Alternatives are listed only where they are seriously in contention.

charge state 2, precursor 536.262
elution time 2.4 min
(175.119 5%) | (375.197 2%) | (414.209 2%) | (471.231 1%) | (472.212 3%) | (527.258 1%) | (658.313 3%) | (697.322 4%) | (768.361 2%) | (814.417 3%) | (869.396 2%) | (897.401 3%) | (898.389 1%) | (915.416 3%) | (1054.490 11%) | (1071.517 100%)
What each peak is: y1 +R (175.119), y3 +AE (375.197), y6 +GPE (658.313), y9 +GAE (915.416), b4 (414.209), b5 +G (471.231), b7 +PE (697.322), b8 +A (768.361), b9 +E (897.401), y9-17 (898.389), p-18(2+) (527.258), p (1071.517)
Peptide call: RGAEGPEAER
Est. probability: 0.99
Modified residues: none
Calculated monoisotopic mass: 1070.5105 Da
Bonds covered: 6 of 9
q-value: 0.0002
Residues whose order the peaks leave open: G2-E4, P6-E7

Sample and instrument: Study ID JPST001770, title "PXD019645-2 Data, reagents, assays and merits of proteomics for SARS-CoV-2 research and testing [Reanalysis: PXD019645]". The digesting enzyme was trypsin. Acquisition instrument: Orbitrap Fusion Lumos.